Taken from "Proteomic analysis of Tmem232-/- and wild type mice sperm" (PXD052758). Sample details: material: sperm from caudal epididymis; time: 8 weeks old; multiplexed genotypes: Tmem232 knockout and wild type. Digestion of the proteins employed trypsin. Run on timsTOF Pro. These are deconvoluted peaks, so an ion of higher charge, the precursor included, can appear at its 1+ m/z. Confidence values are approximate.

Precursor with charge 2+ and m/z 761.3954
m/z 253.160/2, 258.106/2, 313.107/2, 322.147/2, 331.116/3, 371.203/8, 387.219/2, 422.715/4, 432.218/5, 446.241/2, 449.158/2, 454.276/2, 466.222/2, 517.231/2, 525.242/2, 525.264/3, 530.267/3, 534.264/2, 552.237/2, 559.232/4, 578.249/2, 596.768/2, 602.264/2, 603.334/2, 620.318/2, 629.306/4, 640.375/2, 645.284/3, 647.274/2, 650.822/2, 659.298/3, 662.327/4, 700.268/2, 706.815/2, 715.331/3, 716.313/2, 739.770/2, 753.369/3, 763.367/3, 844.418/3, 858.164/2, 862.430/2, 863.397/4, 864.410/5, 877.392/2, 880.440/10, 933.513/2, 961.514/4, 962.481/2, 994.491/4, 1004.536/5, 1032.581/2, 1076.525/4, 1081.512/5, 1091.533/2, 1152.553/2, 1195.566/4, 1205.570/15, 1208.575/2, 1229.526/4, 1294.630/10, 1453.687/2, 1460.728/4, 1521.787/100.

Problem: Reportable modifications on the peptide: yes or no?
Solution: No modifications to list.

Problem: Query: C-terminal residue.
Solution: Lysine [K].

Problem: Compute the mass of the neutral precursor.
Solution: 1520.776 Da, i.e. (m/z − 1.00728) × 2.

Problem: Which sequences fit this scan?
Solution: RVDYAGVTVDELGK
Match confidence: confident, 99%

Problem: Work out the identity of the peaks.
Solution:
1521.79  p
1205.57  b11
371.20  b3
1076.53  b10
662.33  b6
961.51  b9
422.72  b8-H2O^2
530.27  b10-NH3^2
844.42  b8-H2O
645.28  b6-NH3
862.43  b8
933.51  a9
534.26  b4
650.82  b12-H2O^2
517.23  b4-NH3

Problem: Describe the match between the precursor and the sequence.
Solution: The error is -4.7 ppm, given a calculated m/z of 761.3990.

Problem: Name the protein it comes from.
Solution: Phosphatidylethanolamine-binding protein 1 (Pebp1, P70296), residues 26 to 39.

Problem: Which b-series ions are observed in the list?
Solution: b3, b4, b6, b8, b9, b10 and b11.